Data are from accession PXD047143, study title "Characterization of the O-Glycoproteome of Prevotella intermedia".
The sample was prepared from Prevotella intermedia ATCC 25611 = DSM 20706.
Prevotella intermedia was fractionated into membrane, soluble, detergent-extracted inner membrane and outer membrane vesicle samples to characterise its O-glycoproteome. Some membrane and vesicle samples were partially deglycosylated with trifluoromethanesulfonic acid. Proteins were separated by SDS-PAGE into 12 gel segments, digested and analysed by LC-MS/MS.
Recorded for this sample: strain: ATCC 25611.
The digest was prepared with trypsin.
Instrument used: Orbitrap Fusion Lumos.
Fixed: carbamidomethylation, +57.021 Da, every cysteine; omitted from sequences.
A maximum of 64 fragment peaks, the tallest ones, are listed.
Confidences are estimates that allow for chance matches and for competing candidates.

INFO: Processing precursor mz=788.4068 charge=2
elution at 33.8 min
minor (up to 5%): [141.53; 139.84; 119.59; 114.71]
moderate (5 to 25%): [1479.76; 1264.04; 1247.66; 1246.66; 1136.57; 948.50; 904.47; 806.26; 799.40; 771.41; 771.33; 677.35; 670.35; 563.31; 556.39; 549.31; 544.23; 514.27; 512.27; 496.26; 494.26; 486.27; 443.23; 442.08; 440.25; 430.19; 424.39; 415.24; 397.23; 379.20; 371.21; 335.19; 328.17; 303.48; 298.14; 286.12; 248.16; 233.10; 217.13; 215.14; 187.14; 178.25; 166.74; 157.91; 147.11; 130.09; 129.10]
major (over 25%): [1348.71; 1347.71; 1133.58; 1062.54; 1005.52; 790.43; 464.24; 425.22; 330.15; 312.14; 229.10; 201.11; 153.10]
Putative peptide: PMTIAGGGTLNVESTK
Probability: 0.99
Alternatives: nothing close
Mods: none | Calculated monoisotopic mass: 1574.7974 Da | Error: +1.0 ppm | Share of listed intensity explained: 76% | Bonds covered: 13 of 15 | Precursor neutral mass: 1574.799 Da
Interpreted peaks:
330.15	b3
1133.58	y12
1062.54	y11
229.10	b2
201.11	a2
312.14	b3-H2O
1348.71	y14 isotope
790.43	y7
1347.71	y14
464.24	y4
1005.52	y10
425.22	b4-H2O
1247.66	y13 isotope
187.14	int. TI-CO
1246.66	y13
494.26	y10-H2O^2
335.19	y3
677.35	y6
948.50	y9
415.24	a4
563.31	y5
496.26	b5-H2O
215.14	int. TI
443.23	b4
147.11	y1
514.27	b5
486.27	a5
248.16	y2
233.10	int. MT
430.19	int. NVES
130.09	y1-NH3
129.10	y1-H2O